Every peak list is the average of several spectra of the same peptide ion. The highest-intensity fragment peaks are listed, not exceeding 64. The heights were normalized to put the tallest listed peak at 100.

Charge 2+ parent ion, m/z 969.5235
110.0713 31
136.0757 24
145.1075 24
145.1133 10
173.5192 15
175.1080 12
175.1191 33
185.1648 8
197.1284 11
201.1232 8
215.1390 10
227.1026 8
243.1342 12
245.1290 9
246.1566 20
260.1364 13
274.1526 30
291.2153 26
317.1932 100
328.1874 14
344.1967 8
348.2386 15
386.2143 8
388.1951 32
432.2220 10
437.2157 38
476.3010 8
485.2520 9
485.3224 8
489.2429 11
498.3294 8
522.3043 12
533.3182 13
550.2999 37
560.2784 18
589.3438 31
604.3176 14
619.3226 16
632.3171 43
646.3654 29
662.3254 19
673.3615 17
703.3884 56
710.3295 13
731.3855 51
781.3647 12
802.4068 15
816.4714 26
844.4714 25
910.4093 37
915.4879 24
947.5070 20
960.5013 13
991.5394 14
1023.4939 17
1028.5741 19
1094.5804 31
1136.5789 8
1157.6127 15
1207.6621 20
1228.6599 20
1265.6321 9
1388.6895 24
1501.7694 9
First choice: [iTRAQ4plex]-DQPFVIFMLGGPGSGK[iTRAQ4plex]
Match confidence: very high, 99%
Modified residues: an iTRAQ 4-plex tag on the N-terminus and an iTRAQ 4-plex tag on K16
Formula: C84[13C]6H140N20[15N]2O23S
Backbone bonds with an ion: 13 of 15
Order not fixed by the main ion series: P12-S14
Annotation:
703.3884 → y7
731.3855 → b5
632.3171 → b4
388.1951 → b2
589.3438 → y5
1094.5804 → y10
646.3654 → y6
816.4714 → y8
291.2153 → y1
844.4714 → b6
145.1075 → cleaved tag
1207.6621 → y11
947.5070 → y9
348.2386 → y2
991.5394 → b7
604.3176 → a4
260.1364 → b1
485.2520 → b3
344.1967 → internal-PFV

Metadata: The biological material was derived from Plasmodium falciparum. The technique used to fragment the peptides was HCD.